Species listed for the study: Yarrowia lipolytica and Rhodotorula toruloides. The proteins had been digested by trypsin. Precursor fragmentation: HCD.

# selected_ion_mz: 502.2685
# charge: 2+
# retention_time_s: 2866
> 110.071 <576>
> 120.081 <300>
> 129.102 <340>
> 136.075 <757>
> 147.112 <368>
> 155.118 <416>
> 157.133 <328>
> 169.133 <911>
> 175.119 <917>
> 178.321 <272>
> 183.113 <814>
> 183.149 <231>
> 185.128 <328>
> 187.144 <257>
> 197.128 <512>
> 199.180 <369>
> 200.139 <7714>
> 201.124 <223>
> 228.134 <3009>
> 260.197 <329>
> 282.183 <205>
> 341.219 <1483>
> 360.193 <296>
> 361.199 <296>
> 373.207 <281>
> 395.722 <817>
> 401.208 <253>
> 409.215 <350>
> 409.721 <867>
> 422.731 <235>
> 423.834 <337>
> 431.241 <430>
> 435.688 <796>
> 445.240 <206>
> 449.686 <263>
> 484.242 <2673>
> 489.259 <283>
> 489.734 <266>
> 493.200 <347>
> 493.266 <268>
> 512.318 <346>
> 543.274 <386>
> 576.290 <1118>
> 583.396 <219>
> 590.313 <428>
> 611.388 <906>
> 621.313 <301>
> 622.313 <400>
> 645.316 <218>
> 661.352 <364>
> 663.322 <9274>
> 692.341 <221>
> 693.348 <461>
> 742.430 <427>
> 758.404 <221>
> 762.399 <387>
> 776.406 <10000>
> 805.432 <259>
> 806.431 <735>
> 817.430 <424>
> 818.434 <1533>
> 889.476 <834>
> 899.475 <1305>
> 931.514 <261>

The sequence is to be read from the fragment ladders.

A neutral mass of 1002.522 Da follows from the precursor at m/z 502.2685 with charge 2+.

From the C-terminus, the y series, with water plus one proton (19.018) as its origin:
y1 175.119: +156.101 = R
y2 361.199: +186.080 = W
y3 489.259: +128.060 = Q
y4 576.290: +87.031 = S
y5 663.322: +87.032 = S
y6 776.406: +113.084 = L/I
The whole peptide (MH+) lies 227.12 above the last y ion, matching a gap consistent with A + R, or L/I + N, or Q + V

b ladder, read from the N-terminal end, beginning with a proton (1.007):
b2 228.134: +227.127 = a gap consistent with A + R, or L/I + N, or Q + V
b3 341.219: +113.085 = L/I

Together the steps give [227.127 Da]LSSQWR, with each open stretch written as its mass. Mass does not tell L from I, so L stands for either.

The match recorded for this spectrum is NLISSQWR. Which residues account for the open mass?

- NL: calculated 227.127, observed 227.127
The whole peptide comes to 1002.525 Da, against 1002.522 measured.

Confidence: firm
Annotated peaks:
ion	m/z
y6+	776.406
y5+	663.322
a2+	200.139
b2+	228.134
b3+	341.219
y4+	576.290
y1+	175.119
int IS-H2O	183.113
y2+	361.199
y3+	489.259
parent-H2O++	493.266
int IS	201.124
y5-H2O+	645.316